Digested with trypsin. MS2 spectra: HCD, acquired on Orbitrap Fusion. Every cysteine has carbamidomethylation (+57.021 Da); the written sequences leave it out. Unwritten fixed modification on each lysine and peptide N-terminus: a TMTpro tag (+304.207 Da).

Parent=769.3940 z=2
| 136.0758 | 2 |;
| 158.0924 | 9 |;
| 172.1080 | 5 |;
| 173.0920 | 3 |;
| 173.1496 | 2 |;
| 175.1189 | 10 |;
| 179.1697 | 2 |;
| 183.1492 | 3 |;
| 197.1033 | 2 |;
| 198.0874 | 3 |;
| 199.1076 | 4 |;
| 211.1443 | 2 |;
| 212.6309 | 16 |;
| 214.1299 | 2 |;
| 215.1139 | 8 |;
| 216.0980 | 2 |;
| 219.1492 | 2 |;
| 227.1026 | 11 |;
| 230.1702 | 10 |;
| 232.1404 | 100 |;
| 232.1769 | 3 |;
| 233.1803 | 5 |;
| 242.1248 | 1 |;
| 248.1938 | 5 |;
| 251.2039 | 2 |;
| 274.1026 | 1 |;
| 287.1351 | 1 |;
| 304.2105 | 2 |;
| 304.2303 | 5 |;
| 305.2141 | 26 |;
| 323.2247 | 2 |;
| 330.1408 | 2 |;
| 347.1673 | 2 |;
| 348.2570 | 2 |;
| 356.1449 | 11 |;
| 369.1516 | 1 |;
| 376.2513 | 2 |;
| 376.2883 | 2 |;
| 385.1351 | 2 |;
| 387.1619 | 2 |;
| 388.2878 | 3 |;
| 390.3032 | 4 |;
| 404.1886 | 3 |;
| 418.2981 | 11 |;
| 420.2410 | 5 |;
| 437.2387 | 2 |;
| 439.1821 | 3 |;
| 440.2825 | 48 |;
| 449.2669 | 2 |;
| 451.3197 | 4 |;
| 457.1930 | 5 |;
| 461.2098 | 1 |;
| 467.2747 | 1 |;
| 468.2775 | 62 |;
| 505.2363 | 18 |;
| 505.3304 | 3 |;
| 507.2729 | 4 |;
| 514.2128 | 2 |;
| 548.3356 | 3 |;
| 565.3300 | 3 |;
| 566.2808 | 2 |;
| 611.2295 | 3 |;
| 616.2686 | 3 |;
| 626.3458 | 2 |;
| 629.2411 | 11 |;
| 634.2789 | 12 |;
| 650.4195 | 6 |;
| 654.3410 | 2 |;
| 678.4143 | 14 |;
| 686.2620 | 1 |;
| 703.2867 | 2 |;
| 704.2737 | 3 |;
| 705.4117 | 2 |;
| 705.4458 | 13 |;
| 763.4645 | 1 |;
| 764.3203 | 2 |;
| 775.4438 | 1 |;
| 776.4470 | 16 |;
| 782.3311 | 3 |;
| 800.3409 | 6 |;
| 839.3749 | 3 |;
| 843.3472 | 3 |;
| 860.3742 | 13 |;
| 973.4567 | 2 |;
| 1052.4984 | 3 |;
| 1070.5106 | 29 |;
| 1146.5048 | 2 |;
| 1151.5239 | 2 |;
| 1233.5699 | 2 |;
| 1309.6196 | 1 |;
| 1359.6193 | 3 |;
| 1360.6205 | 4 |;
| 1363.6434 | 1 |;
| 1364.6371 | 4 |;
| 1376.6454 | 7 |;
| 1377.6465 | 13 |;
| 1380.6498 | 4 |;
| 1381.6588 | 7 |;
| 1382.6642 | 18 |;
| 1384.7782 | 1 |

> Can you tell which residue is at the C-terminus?
R (arginine).

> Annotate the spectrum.
* 175.1189 = y1
* 232.1404 = y2
* 347.1673 = y3
* 404.1886 = y4
* 505.2363 = y5
* 634.2789 = y6
* 860.3742 = y8
* 973.4567 = y9
* 1070.5106 = y10
* 468.2775 = b1
* 565.3300 = b2
* 678.4143 = b3
* 158.0924 = y1-NH3
* 214.1299 = y2-H2O
* 215.1139 = y2-NH3
* 330.1408 = y3-NH3
* 387.1619 = y4-NH3
* 616.2686 = y6-H2O
* 843.3472 = y8-NH3
* 1052.4984 = y10-H2O
* 440.2825 = a1
* 650.4195 = a3
* 183.1492 = PL-CO internal
* 199.1076 = PE-CO internal
* 211.1443 = PL internal
* 227.1026 = PE internal
* 274.1026 = TGD internal
* 356.1449 = PEE internal
* 437.2387 = PLPE internal
* 457.1930 = PEET internal
* 514.2128 = PEETG internal
* 566.2808 = PLPEE internal
* 629.2411 = PEETGD internal
* 136.0758 = imm(Y)
* 305.2141 = cleaved tag

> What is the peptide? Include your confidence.
YPLPEETGDGR
Match confidence: 0.99

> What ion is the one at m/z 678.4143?
Ion: b3. m/z: 678.4143. Corresponds to the first 3 residues (YPL), charge 1+.